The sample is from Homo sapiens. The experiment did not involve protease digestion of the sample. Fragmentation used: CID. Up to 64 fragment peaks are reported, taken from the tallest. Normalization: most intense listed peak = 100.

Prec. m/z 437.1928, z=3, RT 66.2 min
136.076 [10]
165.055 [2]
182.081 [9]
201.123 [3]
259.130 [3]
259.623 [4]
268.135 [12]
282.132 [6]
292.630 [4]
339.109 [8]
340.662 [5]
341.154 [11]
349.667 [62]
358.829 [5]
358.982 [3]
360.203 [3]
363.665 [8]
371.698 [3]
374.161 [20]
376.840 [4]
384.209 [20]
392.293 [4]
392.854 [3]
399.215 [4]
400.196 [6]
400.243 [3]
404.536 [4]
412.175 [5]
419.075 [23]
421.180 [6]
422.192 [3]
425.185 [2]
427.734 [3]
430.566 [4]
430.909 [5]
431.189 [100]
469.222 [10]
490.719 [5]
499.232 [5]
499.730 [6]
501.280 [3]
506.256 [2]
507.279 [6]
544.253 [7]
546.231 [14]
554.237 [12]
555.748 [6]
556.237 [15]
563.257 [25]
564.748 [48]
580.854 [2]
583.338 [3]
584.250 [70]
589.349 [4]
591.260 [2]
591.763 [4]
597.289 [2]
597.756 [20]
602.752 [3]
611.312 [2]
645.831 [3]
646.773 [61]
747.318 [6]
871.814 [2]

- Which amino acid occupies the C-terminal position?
  Y = tyrosine.

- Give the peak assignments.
  182.081  y1
469.222  y3
584.250  y4
292.630  y4^2
747.318  y5
374.161  y5^2
591.260  y8^2
400.196  b3
563.257  b4
282.132  b4^2
363.665  b5^2
421.180  b6^2
499.232  b7^2
564.748  b8^2
268.135  b2-NH3
546.231  b4-NH3
412.175  b6-H2O^2
490.719  b7-NH3^2
555.748  b8-H2O^2
556.237  b8-NH3^2
431.189  p-H2O^3
136.076  imm. Y
499.730  b7^2 iso1

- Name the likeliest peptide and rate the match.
  QRDYYDRMY (99%)

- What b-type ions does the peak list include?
  b3, b4, b5, b6, b7 and b8.

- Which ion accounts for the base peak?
  What appears at m/z 431.189 is p-H2O^3, namely the whole peptide after loss of water.

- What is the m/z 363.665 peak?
  The signal at m/z 363.665 corresponds to b5^2, namely the first 5 residues (QRDYY), charge 2+.